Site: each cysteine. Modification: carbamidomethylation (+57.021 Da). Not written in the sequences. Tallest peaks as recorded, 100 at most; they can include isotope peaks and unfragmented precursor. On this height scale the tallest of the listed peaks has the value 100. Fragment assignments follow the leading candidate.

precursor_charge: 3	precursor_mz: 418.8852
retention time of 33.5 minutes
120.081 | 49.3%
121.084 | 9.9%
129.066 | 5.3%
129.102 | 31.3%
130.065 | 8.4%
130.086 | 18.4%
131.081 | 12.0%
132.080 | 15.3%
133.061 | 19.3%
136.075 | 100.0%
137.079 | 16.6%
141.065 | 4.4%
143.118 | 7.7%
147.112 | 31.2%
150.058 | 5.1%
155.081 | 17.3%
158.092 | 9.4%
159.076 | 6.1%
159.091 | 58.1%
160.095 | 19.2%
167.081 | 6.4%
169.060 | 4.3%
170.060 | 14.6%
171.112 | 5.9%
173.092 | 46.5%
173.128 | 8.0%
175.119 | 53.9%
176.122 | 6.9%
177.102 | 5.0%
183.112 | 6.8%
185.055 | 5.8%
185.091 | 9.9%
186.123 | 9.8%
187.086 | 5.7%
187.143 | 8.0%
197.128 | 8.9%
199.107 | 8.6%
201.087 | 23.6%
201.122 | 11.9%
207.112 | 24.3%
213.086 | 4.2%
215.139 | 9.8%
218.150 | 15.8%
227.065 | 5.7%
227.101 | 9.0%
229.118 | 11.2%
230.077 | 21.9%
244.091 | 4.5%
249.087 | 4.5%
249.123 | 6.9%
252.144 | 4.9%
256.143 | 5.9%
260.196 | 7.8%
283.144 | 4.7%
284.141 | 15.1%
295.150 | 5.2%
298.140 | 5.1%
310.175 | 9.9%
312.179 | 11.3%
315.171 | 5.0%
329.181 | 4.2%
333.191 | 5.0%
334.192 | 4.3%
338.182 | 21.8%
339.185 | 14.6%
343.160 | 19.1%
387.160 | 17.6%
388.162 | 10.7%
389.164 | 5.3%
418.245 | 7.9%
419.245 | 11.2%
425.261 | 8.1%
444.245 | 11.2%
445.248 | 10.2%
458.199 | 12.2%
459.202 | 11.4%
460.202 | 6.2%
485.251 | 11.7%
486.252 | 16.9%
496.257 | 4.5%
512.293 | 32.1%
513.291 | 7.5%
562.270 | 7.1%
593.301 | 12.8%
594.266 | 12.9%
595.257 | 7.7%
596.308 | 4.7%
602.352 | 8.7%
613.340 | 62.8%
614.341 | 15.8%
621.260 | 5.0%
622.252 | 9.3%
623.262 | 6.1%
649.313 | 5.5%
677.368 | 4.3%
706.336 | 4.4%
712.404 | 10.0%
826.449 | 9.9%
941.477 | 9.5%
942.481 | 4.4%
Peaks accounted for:
175.119 → y1 +R
312.179 → y2 +H
425.261 → y3 +L
512.293 → y4 +S
613.340 → y5 +T
712.404 → y6 +V
826.449 → y7 +N
941.477 → y8 +D
201.087 → b2 +AE
158.092 → y1-NH3
295.150 → y2-NH3
596.308 → y5-NH3
173.092 → a2
338.182 → int. SLH
343.160 → int. LDN
176.122 → y1 iso1
614.341 → y5 iso1
942.481 → y8 iso1
Peptide call: AELDNVTSLHR, secure, 99%
Modified residues: none
Protein: RB1-inducible coiled-coil protein 1 (Rb1cc1, Q9ESK9)
Location: 1149-1159
Residues the ladder does not order: A1-E2

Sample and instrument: Organism: Mus musculus. Digestion: trypsin. Acquisition: HCD on Q Exactive HF.